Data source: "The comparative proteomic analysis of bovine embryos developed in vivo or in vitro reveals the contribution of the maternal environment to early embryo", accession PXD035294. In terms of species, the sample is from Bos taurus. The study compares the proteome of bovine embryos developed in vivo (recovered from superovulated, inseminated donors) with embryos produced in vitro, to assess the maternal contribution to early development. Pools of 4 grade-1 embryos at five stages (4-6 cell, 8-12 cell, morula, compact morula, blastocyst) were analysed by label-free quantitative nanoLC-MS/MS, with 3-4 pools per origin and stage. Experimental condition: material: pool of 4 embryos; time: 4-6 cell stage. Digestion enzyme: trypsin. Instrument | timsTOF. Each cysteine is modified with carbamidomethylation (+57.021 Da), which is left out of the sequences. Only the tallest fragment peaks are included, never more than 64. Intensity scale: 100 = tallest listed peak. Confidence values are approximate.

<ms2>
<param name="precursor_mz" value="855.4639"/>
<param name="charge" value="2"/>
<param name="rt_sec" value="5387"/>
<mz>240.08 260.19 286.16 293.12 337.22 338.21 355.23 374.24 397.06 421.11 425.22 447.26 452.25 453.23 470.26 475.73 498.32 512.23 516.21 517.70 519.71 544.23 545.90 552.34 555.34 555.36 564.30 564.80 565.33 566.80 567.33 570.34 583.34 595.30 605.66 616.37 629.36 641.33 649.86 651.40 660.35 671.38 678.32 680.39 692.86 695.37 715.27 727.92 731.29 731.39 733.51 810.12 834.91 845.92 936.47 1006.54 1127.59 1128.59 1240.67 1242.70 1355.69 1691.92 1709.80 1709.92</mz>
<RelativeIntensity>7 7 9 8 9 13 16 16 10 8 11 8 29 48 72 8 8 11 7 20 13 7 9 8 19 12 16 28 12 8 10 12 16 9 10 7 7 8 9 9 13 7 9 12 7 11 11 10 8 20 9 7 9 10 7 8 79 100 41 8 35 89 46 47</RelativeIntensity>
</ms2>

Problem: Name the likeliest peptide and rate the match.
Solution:
- QLLDLPLDADLENLK, probability 0.99

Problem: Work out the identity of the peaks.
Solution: y2 = 260.19 | b3-H2O = 337.22 | b3-NH3 = 338.21 | b3 = 355.23 | y3 = 374.24 | b4-H2O = 452.25 | b4-NH3 = 453.23 | b4 = 470.26 | int PLDAD = 512.23 | a5 = 555.34 | y10^2+ = 564.30 | b5-H2O = 565.33 | b5 = 583.34 | y5 = 616.37 | b6 = 680.39 | y6 = 731.39 | y10 = 1127.59 | y10 isotope = 1128.59 | y11 = 1240.67 | y12 = 1355.69 | parent = 1709.92

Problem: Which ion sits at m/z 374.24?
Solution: Identity of m/z 374.24: y3 - the last 3 residues (NLK), charge 1+.

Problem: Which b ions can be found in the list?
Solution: b3, b4, b5 and b6.

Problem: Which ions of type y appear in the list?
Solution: y2, y3, y5, y6, y10, y11 and y12.

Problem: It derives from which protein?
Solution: Centromere/kinetochore protein zw10 homolog (ZW10, A0AAF6DLP6), residues 306 to 320.